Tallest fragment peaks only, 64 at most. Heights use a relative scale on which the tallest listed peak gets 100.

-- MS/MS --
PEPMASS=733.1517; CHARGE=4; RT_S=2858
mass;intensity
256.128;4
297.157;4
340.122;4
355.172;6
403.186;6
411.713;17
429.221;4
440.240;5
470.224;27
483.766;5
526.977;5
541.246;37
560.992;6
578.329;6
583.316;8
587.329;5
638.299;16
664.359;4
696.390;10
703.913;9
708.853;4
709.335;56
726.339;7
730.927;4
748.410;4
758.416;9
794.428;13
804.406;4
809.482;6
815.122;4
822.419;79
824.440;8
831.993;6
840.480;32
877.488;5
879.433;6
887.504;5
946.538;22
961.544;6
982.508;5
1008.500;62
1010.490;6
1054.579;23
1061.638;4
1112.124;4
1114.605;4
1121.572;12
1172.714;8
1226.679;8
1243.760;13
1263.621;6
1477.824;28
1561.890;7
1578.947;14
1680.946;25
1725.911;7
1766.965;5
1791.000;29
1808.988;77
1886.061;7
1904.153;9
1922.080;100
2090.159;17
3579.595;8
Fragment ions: {"583.316": "y5", "809.482": "y7", "946.538": "y8", "1172.714": "y10", "1243.760": "y11", "703.913": "y12++", "526.977": "y14+++", "840.480": "y15++", "1808.988": "y16", "1922.080": "y17", "961.544": "y17++", "1054.579": "y18++", "541.246": "b5", "638.299": "b6", "709.335": "b7", "822.419": "b8", "1008.500": "b9", "1121.572": "b10", "730.927": "y13-NH3++", "1561.890": "y14-NH3", "1791.000": "y16-H2O", "2090.159": "y18-H2O", "758.416": "b8-CH4SO", "804.406": "b8-H2O", "794.428": "a8", "297.157": "internal PQA", "403.186": "internal ETTA", "578.329": "internal PQAPAL"}
Leading candidate: PM[Oxidation]PQAPALWIETTAYALLHLLLHEGK (low); or P[Oxidation]MPQAPALWIETTAYALLHLLLHEGK (very low); or PMP[Oxidation]QAPALWIETTAYALLHLLLHEGK (very low)
The fragments leave the site open.

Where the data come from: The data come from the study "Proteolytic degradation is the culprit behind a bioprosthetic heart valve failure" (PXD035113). Species: Homo sapiens. Enzyme: trypsin. Instrument of acquisition: maXis.